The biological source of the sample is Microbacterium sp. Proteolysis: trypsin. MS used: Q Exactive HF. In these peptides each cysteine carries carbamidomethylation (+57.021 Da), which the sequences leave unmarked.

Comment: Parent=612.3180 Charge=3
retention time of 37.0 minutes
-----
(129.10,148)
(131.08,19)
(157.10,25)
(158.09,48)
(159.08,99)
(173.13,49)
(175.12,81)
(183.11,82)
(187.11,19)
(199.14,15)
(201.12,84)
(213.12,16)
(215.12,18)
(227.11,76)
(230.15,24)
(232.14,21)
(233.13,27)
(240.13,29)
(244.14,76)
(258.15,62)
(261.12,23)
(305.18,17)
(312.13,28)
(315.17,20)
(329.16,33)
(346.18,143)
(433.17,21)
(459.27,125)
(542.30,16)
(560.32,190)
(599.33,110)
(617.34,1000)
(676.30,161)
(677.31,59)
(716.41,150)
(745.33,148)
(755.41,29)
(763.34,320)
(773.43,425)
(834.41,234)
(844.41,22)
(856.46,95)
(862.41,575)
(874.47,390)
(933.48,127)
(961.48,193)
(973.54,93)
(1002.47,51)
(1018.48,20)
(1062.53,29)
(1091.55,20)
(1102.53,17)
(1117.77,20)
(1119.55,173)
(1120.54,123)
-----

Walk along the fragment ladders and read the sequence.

Precursor: m/z 612.3180; charge: 3+; neutral mass: 1833.932 Da.

y series, reading in from the C-terminus, initial value water plus a proton (19.018):
y1 175.12: +156.10 = R
y2 232.14: +57.02 = G
y3 346.18: +114.04 = N
y4 459.27: +113.09 = L/I
y5 560.32: +101.05 = T
y6 617.34: +57.02 = G
y7 716.41: +99.07 = V
y8 773.43: +57.02 = G
y9 874.47: +101.04 = T
y10 973.54: +99.07 = V
Intact peptide (MH+) less the final y ion: 861.40 = a gap, left open

Reading the b ions from the N-terminus, with a proton (1.007) as the start:
b2 244.14: +243.13 = a gap (could be D + K, or R + S, in either order)
b? 676.30: +432.16 = a gap, left open
b? 763.34: +87.04 = S
b? 862.41: +99.07 = V
b? 961.48: +99.07 = V
b? 1062.53: +101.05 = T
b? 1119.55: +57.02 = G

Combined: (243.13 Da)(432.16 Da)SVVTGVGTLNGR. These steps give only the mass of each gap. I and L are not distinguished.

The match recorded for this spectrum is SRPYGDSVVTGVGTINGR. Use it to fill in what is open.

243.13: SR, 243.133 by calculation
432.16: PYGD, 432.164 by calculation
The whole peptide comes to 1833.933 Da, against 1833.932 measured.

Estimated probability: 99%
Annotation: 175.12 -> y1, 232.14 -> y2, 346.18 -> y3, 459.27 -> y4, 560.32 -> y5, 617.34 -> y6, 716.41 -> y7, 773.43 -> y8, 874.47 -> y9, 973.54 -> y10, 244.14 -> b2, 676.30 -> b6, 763.34 -> b7, 862.41 -> b8, 961.48 -> b9, 1062.53 -> b10, 1119.55 -> b11, 158.09 -> y1-NH3, 215.12 -> y2-NH3, 329.16 -> y3-NH3, 542.30 -> y5-H2O, 599.33 -> y6-H2O, 755.41 -> y8-H2O, 856.46 -> y9-H2O, 227.11 -> b2-NH3, 745.33 -> b7-H2O, 834.41 -> a8, 933.48 -> a9, 1091.55 -> a11, 129.10 -> internal GV-CO, 131.08 -> internal TG-CO, 157.10 -> internal GV, 159.08 -> internal TG, 173.13 -> internal VT-CO, 183.11 -> internal VT-H2O, 187.11 -> internal SV, 199.14 -> internal VV, 201.12 -> internal VT, 233.13 -> internal PY-CO, 240.13 -> internal VTG-H2O, 258.15 -> internal VTG, 261.12 -> internal PY, 315.17 -> internal TGVG, 433.17 -> internal PYGD